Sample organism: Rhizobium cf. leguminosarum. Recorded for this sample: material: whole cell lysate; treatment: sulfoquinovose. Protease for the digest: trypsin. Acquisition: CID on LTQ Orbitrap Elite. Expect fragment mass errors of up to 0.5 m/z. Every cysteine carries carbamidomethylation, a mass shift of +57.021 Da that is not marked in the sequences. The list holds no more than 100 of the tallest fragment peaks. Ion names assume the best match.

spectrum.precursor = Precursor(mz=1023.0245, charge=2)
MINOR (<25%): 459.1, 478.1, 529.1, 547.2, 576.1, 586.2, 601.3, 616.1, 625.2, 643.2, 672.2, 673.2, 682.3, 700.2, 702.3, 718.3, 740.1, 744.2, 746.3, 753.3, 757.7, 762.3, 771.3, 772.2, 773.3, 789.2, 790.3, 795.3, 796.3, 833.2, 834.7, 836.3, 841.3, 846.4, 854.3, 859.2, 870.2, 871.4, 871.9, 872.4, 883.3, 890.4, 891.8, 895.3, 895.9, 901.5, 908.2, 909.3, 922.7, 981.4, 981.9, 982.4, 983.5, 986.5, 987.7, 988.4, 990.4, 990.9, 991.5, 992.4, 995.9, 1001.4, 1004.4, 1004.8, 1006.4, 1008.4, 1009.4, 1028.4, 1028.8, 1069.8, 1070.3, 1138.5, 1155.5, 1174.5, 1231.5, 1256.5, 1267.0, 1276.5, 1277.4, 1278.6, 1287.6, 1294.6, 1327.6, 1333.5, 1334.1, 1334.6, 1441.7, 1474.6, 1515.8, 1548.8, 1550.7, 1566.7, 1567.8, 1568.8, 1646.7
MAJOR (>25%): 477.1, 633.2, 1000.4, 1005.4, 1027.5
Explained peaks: 700.2 (b7-H2O+) | 702.3 (y6+) | 718.3 (b7+) | 872.4 (b9-H2O+) | 890.4 (b9+) | 990.4 (a10+) | 1000.4 (b10-H2O+) | 1009.4 (y9-H2O+) | 1027.5 (y9+) | 1028.4 (y9+ 13C) | 1138.5 (y10-NH3+) | 1155.5 (y10+) | 1256.5 (y11+) | 1327.6 (y12+) | 1441.7 (y13-NH3+) | 1646.7 (y15+)
Sequences that fit:
1. VSVISTMATQPPMIADDLR (prob. 0.90)
Intensity explained: 31% | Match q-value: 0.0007 | Observed mass: 2044.034 Da | Residues whose order the peaks leave open: V1-I4, S5-M7, P11-M13, I14-R19